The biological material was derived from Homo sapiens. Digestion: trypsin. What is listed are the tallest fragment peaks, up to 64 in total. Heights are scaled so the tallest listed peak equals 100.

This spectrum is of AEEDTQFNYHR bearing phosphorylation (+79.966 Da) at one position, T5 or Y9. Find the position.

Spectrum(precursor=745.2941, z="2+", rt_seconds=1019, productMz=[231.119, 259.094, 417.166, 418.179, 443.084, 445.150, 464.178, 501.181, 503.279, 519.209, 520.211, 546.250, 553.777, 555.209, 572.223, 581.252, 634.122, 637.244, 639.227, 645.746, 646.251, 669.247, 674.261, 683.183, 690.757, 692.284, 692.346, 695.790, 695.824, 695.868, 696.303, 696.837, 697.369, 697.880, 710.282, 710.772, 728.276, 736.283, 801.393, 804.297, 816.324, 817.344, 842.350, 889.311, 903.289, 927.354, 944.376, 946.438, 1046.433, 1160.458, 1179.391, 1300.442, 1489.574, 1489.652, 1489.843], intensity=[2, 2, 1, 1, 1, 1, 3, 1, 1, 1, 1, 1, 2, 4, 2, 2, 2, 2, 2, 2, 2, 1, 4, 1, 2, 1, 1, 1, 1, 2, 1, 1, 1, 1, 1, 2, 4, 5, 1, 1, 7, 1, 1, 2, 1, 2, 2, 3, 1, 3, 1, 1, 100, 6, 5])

site: Y9 | peptide: AEEDTQFNY(ph)HR. y3 at 555.209, b6 at 674.261 and y5 at 816.324 can be matched with the modification on Y9, but not with it on T5.

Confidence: 99%
Assigned peaks: 555.21 -> y3 | 669.25 -> y4 | 816.32 -> y5 | 944.38 -> y6 | 1160.46 -> y8 | 445.15 -> b4 | 674.26 -> b6 | 927.35 -> y6-NH3 | 464.18 -> y6-NH3++ | 572.22 -> y8-NH3++ | 804.30 -> b7-NH3 | 696.30 -> precursor-H3PO4++ | 736.28 -> precursor-H2O++ | 1489.57 -> precursor